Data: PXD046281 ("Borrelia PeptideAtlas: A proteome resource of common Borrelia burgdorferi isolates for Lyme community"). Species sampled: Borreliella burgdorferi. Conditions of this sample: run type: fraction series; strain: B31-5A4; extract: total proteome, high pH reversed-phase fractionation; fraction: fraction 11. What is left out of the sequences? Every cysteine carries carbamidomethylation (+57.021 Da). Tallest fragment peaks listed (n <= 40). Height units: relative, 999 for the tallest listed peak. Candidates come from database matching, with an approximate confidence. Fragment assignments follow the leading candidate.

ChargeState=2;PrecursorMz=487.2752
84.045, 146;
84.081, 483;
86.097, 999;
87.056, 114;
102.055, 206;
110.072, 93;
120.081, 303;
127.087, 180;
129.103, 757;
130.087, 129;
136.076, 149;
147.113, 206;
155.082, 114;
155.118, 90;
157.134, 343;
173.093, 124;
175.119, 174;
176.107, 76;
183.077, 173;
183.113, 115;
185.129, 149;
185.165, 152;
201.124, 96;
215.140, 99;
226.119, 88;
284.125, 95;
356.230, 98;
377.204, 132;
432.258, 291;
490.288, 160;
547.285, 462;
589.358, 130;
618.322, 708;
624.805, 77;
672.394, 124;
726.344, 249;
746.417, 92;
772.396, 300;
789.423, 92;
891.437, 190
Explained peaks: -
Peptide matches: unidentified